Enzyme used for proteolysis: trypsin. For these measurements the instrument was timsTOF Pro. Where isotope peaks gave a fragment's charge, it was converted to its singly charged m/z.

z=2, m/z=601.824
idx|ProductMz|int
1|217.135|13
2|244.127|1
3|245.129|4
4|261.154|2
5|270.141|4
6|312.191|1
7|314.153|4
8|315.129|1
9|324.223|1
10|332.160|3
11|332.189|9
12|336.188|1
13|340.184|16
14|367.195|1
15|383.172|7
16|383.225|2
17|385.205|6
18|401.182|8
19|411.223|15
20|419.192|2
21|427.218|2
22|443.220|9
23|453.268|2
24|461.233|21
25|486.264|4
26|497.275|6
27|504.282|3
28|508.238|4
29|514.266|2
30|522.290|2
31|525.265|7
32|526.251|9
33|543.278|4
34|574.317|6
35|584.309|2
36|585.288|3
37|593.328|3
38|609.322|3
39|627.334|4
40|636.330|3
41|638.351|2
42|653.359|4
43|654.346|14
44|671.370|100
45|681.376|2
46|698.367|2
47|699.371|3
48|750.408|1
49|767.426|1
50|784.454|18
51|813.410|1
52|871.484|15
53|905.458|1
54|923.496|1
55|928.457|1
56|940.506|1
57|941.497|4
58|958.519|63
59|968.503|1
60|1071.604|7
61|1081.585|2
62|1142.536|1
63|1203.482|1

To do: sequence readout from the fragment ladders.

Taking the precursor at m/z 601.824 with its charge of 2+, we get a neutral mass of 1201.633 Da.

Start at 19.018 (water plus a proton) and follow the y series from the C-terminus:
y2 261.154: +242.136 = tentatively E + L/I, or K + N, order unknown
y3 332.189: +71.035 = A
y4 461.233: +129.044 = E
y5 574.317: +113.084 = L/I
y6 671.370: +97.053 = P
y7 784.454: +113.084 = L/I
y8 871.484: +87.030 = S
y9 958.519: +87.035 = S
y10 1071.604: +113.085 = L/I
From the final y ion to the full peptide (MH+): 131.04 = M

Here is the b series, read from the N-terminus and starting from a proton (1.007):
b2 245.129: +244.122 = tentatively F + P, or L/I + M, order unknown
b3 332.160: +87.031 = S
b4 419.192: +87.032 = S

Partial sequence: MLSSLPLEA(242.136 Da). Read L as L or I.

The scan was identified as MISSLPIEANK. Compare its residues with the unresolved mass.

NK weighs 242.138, for the gap of 242.136.
Calculated mass 1201.638 Da; observed 1201.633 Da.

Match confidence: very strong, 99%
Explained peaks:
217.135	a2
244.127	y2-NH3
245.129	b2
261.154	y2
314.153	b3-H2O
315.129	internal-EAN
332.160	b3
332.189	y3
336.188	y6++
340.184	internal-PIE
385.205	internal-SSLP
401.182	b4-H2O
411.223	internal-PIEA
419.192	b4
443.220	y4-H2O
453.268	internal-LPIE
461.233	y4
514.266	b5-H2O
525.265	internal-PIEAN
574.317	y5
653.359	y6-H2O
654.346	y6-NH3
671.370	y6
767.426	y7-NH3
784.454	y7
871.484	y8
940.506	y9-H2O
941.497	y9-NH3
958.519	y9
1071.604	y10